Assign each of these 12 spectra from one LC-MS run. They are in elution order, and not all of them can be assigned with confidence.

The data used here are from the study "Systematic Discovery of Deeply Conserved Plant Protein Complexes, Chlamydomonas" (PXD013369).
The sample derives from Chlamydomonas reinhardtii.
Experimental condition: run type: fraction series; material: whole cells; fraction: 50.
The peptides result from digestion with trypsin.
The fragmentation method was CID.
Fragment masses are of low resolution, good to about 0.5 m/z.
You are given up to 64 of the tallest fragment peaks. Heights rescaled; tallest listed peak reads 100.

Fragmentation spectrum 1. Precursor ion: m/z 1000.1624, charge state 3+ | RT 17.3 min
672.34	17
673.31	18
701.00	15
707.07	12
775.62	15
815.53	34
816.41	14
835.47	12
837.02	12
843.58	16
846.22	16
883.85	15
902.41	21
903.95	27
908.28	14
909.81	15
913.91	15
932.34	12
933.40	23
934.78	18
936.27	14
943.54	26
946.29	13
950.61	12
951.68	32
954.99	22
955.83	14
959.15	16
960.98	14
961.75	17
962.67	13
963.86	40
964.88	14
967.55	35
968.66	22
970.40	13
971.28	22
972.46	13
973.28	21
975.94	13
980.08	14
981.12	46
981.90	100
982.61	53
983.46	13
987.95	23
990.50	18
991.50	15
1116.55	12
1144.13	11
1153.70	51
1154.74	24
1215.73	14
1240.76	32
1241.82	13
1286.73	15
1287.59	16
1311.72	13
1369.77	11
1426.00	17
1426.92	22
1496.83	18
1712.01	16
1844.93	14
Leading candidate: RAASSAGASSSGPGAASGAAGGASPLQGGGGSGKPAK isolated at M+1
Match confidence: 0.90
Next best: none close
Monoisotopic mass: 2996.4660 Da; Matched intensity: 30%; Protein: Uncharacterized protein (CHLRE_12g510000v5, A0A2K3D2N5); Protein positions: 299-335
Annotated peaks:
815.53  y10
943.54  y11
1153.70  y13
1240.76  y14
1311.72  y15
1496.83  y18
1712.01  y21
672.34  b8
933.40  b11
990.50  b12
1215.73  b15
1286.73  b16
1844.93  b24
775.62  y19-H2O++
707.07  b18-H2O++
1116.55  a14
816.41  y10 M+1
991.50  b12 M+1
1154.74  y13 M+1
1241.82  y14 M+1

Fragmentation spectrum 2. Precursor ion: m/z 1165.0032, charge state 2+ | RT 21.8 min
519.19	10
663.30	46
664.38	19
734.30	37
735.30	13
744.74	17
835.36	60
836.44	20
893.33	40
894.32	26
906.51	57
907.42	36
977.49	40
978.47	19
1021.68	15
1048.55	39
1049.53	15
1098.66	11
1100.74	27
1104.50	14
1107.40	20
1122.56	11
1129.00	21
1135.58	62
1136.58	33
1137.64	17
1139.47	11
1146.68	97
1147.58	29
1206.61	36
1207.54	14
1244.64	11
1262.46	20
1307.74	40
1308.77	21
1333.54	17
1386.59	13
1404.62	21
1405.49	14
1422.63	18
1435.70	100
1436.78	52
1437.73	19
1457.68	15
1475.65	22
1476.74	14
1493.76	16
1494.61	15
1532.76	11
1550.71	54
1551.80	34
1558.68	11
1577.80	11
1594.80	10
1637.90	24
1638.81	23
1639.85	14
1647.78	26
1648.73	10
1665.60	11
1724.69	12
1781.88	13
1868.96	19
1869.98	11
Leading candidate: GGGGGSSSGSSN[Deamidated]GATASAAATAGSTADGR isolated at M+1
Match confidence: 0.90
Next best: none close
Monoisotopic mass: 2326.9858 Da; Matched intensity: 77%; Protein: FAD-binding PCMH-type domain-containing protein (CHLRE_08g370550v5, A0A2K3DH85); Protein positions: 201-229
Annotated peaks:
519.19  y5
663.30  y7
734.30  y8
835.36  y9
906.51  y10
977.49  y11
1048.55  y12
1135.58  y13
1206.61  y14
1307.74  y15
1435.70  y17
1550.71  y18
1637.90  y19
1724.69  y20
1781.88  y21
1868.96  y22
893.33  b12
1122.56  b15
1422.63  b19
1493.76  b20
1594.80  b21
1665.60  b22
1532.76  y18-H2O
1098.66  y27-H2O++
1104.50  b15-H2O
1262.46  b17-H2O
1333.54  b18-H2O
1404.62  b19-H2O
1475.65  b20-H2O
1647.78  b22-H2O
664.38  y7 M+1
735.30  y8 M+1
836.44  y9 M+1
894.32  b12 M+1
907.42  y10 M+1
1049.53  y12 M+1
1136.58  y13 M+1
1207.54  y14 M+1
1308.77  y15 M+1
1405.49  b19-H2O M+1
1436.78  y17 M+1
1476.74  b20-H2O M+1
1494.61  b20 M+1
1551.80  y18 M+1
1638.81  y19 M+1
1869.98  y22 M+1

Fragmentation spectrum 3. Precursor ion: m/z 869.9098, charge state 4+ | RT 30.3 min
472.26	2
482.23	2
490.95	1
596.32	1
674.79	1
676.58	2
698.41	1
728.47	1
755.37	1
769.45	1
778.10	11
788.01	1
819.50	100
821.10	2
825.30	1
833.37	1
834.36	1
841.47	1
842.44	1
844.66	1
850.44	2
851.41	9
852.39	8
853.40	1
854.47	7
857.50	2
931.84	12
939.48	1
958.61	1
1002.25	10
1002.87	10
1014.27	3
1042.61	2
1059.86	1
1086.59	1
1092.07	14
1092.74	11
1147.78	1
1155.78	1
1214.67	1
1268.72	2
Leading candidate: TTPGDPDPEQKPGEPPEEPEAPAEPGAPEPERK isolated at M+1
Match confidence: 0.90
Next best: none close
Monoisotopic mass: 3474.6063 Da; Matched intensity: 17%; Protein: Uncharacterized protein (CHLRE_07g334600v5, A0A2K3DK36); Protein positions: 42-74
Annotated peaks:
1014.27  y19++
676.58  y19+++
931.84  y26+++
1002.25  y28+++
1092.07  y31+++

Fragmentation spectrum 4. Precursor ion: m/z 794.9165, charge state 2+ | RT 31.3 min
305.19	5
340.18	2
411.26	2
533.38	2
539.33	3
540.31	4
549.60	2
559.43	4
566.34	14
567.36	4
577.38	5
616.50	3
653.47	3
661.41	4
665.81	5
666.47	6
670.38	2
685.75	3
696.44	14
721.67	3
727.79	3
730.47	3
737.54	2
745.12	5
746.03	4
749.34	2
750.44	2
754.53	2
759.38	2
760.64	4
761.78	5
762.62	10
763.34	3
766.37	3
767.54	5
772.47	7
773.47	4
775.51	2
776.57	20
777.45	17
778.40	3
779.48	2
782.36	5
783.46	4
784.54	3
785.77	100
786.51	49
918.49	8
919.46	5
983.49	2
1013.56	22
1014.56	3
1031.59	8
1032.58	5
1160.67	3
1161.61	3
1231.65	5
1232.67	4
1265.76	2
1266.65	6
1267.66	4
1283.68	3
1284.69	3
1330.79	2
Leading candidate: QEVAELKEQLDSAK isolated at M+1
Match confidence: 0.99
Next best: none close
Monoisotopic mass: 1586.8152 Da; Matched intensity: 48%; Protein: Uncharacterized protein (CHLRE_06g255100v5, A0A2K3DMB8); Protein positions: 684-697
Annotated peaks:
305.19  y3
533.38  y5
661.41  y6
918.49  y8
1031.59  y9
1160.67  y10
1231.65  y11
1330.79  y12
670.38  b6
1283.68  b11
772.47  y7-H2O
1013.56  y9-H2O
340.18  b3-NH3
411.26  b4-NH3
539.33  b5-H2O
540.31  b5-NH3
1265.76  b11-H2O
1266.65  b11-NH3
785.77  precursor-H2O++
919.46  y8 M+1
1032.58  y9 M+1
1161.61  y10 M+1
1232.67  y11 M+1
1267.66  b11-NH3 M+1
1284.69  b11 M+1

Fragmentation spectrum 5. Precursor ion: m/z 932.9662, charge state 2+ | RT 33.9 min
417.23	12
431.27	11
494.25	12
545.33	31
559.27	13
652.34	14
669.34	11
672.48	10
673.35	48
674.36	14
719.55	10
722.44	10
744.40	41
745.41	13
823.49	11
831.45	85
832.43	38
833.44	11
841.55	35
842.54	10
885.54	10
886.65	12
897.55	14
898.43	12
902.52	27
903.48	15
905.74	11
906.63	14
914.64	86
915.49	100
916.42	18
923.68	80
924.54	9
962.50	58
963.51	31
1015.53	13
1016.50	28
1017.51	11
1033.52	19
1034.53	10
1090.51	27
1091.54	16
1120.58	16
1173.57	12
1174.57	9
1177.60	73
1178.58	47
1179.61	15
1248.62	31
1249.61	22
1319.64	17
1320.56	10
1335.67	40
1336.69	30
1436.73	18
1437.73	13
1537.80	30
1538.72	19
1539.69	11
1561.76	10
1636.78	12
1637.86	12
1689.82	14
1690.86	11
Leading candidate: QVVTTSASQMSAQQLER isolated at M+1
Match confidence: 0.99
Next best: none close
Monoisotopic mass: 1862.9156 Da; Matched intensity: 69%
Annotated peaks:
417.23  y3
545.33  y4
673.35  y5
744.40  y6
831.45  y7
962.50  y8
1090.51  y9
1177.60  y10
1248.62  y11
1335.67  y12
1436.73  y13
1537.80  y14
1636.78  y15
902.52  b9
1033.52  b10
1120.58  b11
1319.64  b13
1689.82  b16
669.34  b7-H2O
885.54  b9-NH3
1015.53  b10-H2O
1016.50  b10-NH3
1173.57  b12-H2O
923.68  precursor-H2O++
674.36  y5 M+1
745.41  y6 M+1
832.43  y7 M+1
903.48  b9 M+1
963.51  y8 M+1
1017.51  b10-NH3 M+1
1034.53  b10 M+1
1091.54  y9 M+1
1178.58  y10 M+1
1249.61  y11 M+1
1320.56  b13 M+1
1336.69  y12 M+1
1437.73  y13 M+1
1538.72  y14 M+1
1637.86  y15 M+1
1690.86  b16 M+1

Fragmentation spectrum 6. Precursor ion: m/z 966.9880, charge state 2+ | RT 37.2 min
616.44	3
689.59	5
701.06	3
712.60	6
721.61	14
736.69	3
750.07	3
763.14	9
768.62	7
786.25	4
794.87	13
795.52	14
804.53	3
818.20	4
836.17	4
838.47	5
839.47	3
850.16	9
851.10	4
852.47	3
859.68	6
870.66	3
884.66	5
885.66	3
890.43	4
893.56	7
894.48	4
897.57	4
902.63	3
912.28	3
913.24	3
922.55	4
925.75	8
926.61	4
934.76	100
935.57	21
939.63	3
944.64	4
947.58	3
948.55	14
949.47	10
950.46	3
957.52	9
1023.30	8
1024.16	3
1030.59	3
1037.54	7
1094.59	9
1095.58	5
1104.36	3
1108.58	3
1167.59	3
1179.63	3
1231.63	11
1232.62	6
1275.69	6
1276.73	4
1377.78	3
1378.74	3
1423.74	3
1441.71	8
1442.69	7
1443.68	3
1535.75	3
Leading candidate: TLEFPIHHSNVM[Oxidation]LYSK isolated at M+1
Match confidence: 0.99
Next best: none close
Monoisotopic mass: 1930.9611 Da; Matched intensity: 25%; Protein: KOW domain-containing protein (CHLRE_16g652550v5, A8J9D9); Protein positions: 125-140
Annotated peaks:
1094.59  y9
1231.63  y10
1441.71  y12
721.61  y12++
794.87  y13++
838.47  b7
1275.69  b11
1535.75  b13
850.16  b14++
852.47  y7-H2O
1423.74  y12-H2O
947.58  a8
839.47  b7 M+1
1095.58  y9 M+1
1232.62  y10 M+1
1276.73  b11 M+1
1442.69  y12 M+1

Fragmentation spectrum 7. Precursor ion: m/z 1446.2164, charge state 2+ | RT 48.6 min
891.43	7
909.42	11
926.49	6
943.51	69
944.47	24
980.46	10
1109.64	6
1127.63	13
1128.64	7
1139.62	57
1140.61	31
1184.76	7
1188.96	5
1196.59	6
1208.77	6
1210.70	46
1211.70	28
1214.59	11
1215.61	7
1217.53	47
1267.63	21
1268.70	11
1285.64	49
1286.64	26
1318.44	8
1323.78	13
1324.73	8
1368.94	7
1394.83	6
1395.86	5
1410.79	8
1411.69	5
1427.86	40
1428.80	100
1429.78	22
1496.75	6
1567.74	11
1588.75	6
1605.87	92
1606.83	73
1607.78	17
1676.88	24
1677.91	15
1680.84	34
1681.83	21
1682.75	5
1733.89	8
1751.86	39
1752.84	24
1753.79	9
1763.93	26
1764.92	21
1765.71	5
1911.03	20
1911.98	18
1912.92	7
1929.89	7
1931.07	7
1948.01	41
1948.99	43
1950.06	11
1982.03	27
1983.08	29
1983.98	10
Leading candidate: GPTSDGHTGVAFSAPGGAIAPVPQWTQQR isolated at M+1
Match confidence: 0.99
Next best: none close
Monoisotopic mass: 2889.4158 Da; Matched intensity: 81%; Protein: tripeptidyl-peptidase II (CHLRE_16g675350v5, A0A2K3CVF8); Protein positions: 509-537
Annotated peaks:
943.51  y7
1139.62  y9
1210.70  y10
1323.78  y11
1394.83  y12
1605.87  y15
1676.88  y16
1763.93  y17
1911.03  y18
1982.03  y19
1217.53  y24++
1318.44  y26++
1368.94  y27++
909.42  b10
980.46  b11
1127.63  b12
1214.59  b13
1285.64  b14
1496.75  b17
1567.74  b18
1680.84  b19
1751.86  b20
1948.01  b22
926.49  y7-NH3
891.43  b10-H2O
1109.64  b12-H2O
1196.59  b13-H2O
1267.63  b14-H2O
1733.89  b20-H2O
1929.89  b22-H2O
944.47  y7 M+1
1128.64  b12 M+1
1140.61  y9 M+1
1211.70  y10 M+1
1215.61  b13 M+1
1268.70  b14-H2O M+1
1286.64  b14 M+1
1324.73  y11 M+1
1395.86  y12 M+1
1606.83  y15 M+1
1677.91  y16 M+1
1681.83  b19 M+1
1752.84  b20 M+1
1764.92  y17 M+1
1911.98  y18 M+1
1931.07  b22-H2O M+1
1948.99  b22 M+1
1983.08  y19 M+1

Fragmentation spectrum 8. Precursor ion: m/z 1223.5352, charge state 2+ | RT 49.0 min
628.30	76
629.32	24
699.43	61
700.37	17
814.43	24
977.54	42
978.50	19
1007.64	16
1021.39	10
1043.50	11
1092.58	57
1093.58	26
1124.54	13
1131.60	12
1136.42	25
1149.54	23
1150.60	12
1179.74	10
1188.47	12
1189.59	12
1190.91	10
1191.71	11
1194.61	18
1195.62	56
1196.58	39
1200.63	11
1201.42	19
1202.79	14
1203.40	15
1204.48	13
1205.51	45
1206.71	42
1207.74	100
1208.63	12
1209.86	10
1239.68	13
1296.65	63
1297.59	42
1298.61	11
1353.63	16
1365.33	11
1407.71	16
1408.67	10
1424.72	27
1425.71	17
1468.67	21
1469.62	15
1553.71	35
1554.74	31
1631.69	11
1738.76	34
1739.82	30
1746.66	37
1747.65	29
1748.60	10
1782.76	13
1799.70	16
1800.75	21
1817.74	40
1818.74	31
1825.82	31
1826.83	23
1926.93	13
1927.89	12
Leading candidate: SSGEASTSGQEQGFDYDAPAWVR isolated at M+1
Match confidence: 0.99
Next best: none close
Monoisotopic mass: 2444.0517 Da; Matched intensity: 65%; Protein: tRNA-dihydrouridine(47) synthase [NAD(P)(+)] (CHLRE_10g423400v5, A0A2K3D9C3); Protein positions: 63-85
Annotated peaks:
628.30  y5
699.43  y6
814.43  y7
977.54  y8
1092.58  y9
1239.68  y10
1296.65  y11
1424.72  y12
1553.71  y13
1738.76  y15
1825.82  y16
1926.93  y17
1007.64  y18++
1179.74  y22++
1021.39  b11
1149.54  b12
1353.63  b14
1468.67  b15
1631.69  b16
1746.66  b17
1817.74  b18
1188.47  b13-H2O
1799.70  b18-H2O
1800.75  b18-NH3
629.32  y5 M+1
700.37  y6 M+1
978.50  y8 M+1
1093.58  y9 M+1
1150.60  b12 M+1
1297.59  y11 M+1
1425.71  y12 M+1
1469.62  b15 M+1
1554.74  y13 M+1
1739.82  y15 M+1
1747.65  b17 M+1
1818.74  b18 M+1
1826.83  y16 M+1
1927.89  y17 M+1

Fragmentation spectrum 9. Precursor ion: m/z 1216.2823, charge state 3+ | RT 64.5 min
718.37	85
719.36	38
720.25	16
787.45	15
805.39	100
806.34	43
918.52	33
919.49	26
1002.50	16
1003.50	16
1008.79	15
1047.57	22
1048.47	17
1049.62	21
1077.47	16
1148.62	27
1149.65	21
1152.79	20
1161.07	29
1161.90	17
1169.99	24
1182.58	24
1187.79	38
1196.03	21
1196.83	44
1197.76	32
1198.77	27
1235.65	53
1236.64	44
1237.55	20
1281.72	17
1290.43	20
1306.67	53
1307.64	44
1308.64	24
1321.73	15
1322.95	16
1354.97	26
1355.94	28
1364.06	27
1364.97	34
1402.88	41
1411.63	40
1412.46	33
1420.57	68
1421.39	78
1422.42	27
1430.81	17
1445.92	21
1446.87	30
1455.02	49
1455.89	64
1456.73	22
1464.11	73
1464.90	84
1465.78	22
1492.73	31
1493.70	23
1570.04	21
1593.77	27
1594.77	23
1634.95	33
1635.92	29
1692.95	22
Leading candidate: KDALLGSTPELQAQVAEWLTWASTELSPLMDDK isolated at M+3
Match confidence: 0.75
Next best: KDALLGSTPELQ[Deamidated]AQVAEWLTWASTELSPLMDDK isolated at M+2 (prob. 0.05); KDALLGSTPELQAQ[Deamidated]VAEWLTWASTELSPLMDDK isolated at M+2 (prob. 0.05)
A deamidated peptide is hard to tell from a heavier isotope of the unmodified one.
Protein: tRNA-binding domain-containing protein (CHLRE_03g145967v5, A0A2K3DVD7); Protein positions: 57-89
Annotated peaks (top candidate):
718.37  y6
805.39  y7
918.52  y8
1047.57  y9
1148.62  y10
1235.65  y11
1306.67  y12
1492.73  y13
1593.77  y14
1169.99  b21++
1364.06  b25++
1420.57  b26++
1464.11  b27++
787.45  y7-H2O
1002.50  y17-H2O++
1290.43  b24-H2O++
1354.97  b25-H2O++
719.36  y6 M+1
806.34  y7 M+1
1048.47  y9 M+1
1149.65  y10 M+1
1236.64  y11 M+1
1307.64  y12 M+1
1493.70  y13 M+1
1594.77  y14 M+1

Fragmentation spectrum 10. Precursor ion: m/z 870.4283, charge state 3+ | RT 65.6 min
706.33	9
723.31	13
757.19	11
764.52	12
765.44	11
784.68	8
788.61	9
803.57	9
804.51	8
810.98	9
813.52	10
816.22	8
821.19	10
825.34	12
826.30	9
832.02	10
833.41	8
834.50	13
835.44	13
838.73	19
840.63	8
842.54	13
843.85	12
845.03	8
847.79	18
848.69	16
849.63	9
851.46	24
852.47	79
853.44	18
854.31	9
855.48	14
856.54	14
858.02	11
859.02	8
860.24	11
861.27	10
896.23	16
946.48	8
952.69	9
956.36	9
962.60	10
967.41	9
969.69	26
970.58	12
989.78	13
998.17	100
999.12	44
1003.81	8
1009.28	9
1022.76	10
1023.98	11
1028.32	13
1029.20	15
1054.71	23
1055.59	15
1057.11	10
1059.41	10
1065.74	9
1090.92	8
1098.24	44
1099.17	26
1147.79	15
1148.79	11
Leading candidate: AEIVSLGFNTGGDLIVTGSFDHDSR isolated at M+2
Match confidence: 0.75
Next best: none close
Annotated peaks:
788.61  y15++
969.69  y18++
998.17  y19++
1054.71  y20++
1098.24  y21++
1147.79  y22++

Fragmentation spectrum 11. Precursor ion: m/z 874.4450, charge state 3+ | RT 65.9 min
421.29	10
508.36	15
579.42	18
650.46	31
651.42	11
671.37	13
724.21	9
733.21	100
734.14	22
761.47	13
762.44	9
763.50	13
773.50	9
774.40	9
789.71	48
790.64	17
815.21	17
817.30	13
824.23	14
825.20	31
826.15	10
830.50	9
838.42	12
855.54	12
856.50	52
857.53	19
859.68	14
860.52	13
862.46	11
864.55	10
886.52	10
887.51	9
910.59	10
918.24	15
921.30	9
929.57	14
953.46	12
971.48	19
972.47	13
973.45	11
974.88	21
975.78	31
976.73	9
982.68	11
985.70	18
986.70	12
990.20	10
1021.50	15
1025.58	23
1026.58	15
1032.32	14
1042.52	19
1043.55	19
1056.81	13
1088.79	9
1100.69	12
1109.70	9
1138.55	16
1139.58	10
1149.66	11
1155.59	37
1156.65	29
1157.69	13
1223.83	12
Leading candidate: DVDDLINWALPNDIDFIAASFVR isolated at M+2
Match confidence: 0.80
Next best: DVDDLINWALPN[Deamidated]DIDFIAASFVR isolated at M+1 (prob. 0.10)
A deamidated peptide is hard to tell from a heavier isotope of the unmodified one.
Protein: Pyruvate kinase (CHLRE_12g533550v5, A8IVR6); Protein positions: 192-214
Annotated peaks (top candidate):
421.29  y3
508.36  y4
579.42  y5
650.46  y6
763.50  y7
910.59  y8
1025.58  y9
733.21  y13++
789.71  y14++
825.20  y15++
918.24  y16++
671.37  b6
971.48  b8
1042.52  b9
1155.59  b10
855.54  b15++
985.70  b17++
1056.81  b19++
953.46  b8-H2O
1138.55  b10-NH3 or y10
651.42  y6 M+1
972.47  b8 M+1
1026.58  y9 M+1
1156.65  b10 M+1

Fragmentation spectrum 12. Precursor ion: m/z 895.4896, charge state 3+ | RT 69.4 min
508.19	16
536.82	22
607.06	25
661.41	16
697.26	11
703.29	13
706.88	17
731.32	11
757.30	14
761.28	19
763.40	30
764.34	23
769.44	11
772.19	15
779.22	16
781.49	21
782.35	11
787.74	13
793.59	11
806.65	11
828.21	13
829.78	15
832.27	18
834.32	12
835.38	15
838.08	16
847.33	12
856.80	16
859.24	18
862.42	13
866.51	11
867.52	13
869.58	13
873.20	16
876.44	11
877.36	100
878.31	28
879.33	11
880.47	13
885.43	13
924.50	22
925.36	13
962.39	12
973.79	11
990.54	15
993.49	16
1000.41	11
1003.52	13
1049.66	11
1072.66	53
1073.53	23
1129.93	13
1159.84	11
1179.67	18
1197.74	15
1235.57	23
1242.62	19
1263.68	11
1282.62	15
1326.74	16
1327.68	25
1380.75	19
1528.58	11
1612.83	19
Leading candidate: VVGLINIQFAVQDDVPYIIEANPR isolated at M+1
Match confidence: 0.50
Next best: none close
Annotated peaks:
1072.66  y9
536.82  y9++
1282.62  b12
1049.66  b19++
1197.74  b22-H2O++
1073.53  y9 M+1